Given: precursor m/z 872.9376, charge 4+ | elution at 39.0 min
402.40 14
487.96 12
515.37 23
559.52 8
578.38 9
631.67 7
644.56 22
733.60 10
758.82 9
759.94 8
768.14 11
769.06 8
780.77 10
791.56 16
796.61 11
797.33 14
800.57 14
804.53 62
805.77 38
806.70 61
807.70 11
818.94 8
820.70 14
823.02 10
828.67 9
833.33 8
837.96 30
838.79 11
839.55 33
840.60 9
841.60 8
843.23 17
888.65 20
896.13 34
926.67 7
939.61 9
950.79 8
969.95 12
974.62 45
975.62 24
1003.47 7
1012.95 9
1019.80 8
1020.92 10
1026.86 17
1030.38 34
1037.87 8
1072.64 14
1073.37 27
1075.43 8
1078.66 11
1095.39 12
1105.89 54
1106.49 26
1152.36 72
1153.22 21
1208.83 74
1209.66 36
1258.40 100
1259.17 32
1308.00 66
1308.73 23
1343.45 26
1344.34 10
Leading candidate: NH(+57.02)GLVSVGESVEEAFYYIHNLVVAC(+57.02)EIQVR
Confidence in the match: 50%
Next best: (+57.02)-NHGLVSVGESVEEAFYYIHNLVVAC(+57.02)EIQVR (20%); NHGLVSVGE(+57.02)SVEEAFYYIHNLVVAC(+57.02)EIQVR (5%)
Measured neutral mass: 3487.721 Da
Identified fragments, assuming the first: 402.40 y3 | 487.96 y8++ | 515.37 y4 | 578.38 b5 | 644.56 y5 | 733.60 b14++ | 804.53 y6 | 833.33 b22-H2O+++ | 839.55 b22+++ | 888.65 b16++ | 896.13 b24+++ | 969.95 b17++ | 974.62 y8 | 975.62 y8 13C | 1003.47 y16-H2O++ | 1012.95 y16++ | 1019.80 b10-H2O | 1026.86 b18++ | 1037.87 b10 | 1095.39 b19++ | 1105.89 b29+++ | 1152.36 b20++ | 1208.83 b21++ | 1258.40 b22++ | 1308.00 b23++ | 1343.45 b24++

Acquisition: Sampled organism(s): Mus musculus. Enzyme: trypsin. Fragmentation was carried out by CID, with LTQ Orbitrap Velos as the instrument. The fragment scans are low resolution (about ±0.5 m/z).